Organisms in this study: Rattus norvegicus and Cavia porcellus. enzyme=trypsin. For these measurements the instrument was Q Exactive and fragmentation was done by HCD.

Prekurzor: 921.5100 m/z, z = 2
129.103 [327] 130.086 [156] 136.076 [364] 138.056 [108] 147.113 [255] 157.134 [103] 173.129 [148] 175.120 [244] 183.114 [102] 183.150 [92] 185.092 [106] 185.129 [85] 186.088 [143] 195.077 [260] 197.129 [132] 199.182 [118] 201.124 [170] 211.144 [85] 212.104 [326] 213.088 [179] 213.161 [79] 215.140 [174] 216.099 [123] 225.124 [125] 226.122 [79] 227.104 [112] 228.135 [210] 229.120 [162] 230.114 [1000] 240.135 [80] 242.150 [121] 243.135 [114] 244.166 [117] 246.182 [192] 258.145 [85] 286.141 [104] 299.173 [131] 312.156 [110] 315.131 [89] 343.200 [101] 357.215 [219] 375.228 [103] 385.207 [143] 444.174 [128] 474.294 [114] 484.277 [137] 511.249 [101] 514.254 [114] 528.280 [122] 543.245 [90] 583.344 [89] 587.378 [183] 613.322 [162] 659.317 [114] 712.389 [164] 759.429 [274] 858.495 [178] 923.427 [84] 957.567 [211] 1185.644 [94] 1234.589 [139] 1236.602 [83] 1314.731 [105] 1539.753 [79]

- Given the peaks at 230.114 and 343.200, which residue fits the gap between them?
  A difference of 113.086 is observed; it matches leucine or isoleucine (L/I), residue mass 113.084.

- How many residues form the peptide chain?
  17 residues in total.

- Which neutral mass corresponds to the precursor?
  Using (m/z − 1.00728) × 2, the mass is 1841.005 Da.

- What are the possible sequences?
  TQINAEEVVVGDLVEVK
Reliability: firm
Close rivals: none

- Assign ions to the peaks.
  129.103 is y1-H2O; 130.086 is y1-NH3; 147.113 is y1; 212.104 is b2-H2O; 213.088 is b2-NH3; 230.114 is b2; 246.182 is y2; 286.141 is internal-GDL; 299.173 is internal-INA; 315.131 is internal-NAE; 343.200 is b3; 357.215 is y3-H2O; 375.228 is y3; 385.207 is internal-VGDL; 444.174 is internal-NAEE; 474.294 is y4; 511.249 is b5-NH3; 528.280 is b5; 587.378 is y5; 759.429 is y7; 858.495 is y8; 957.567 is y9; 1314.731 is y12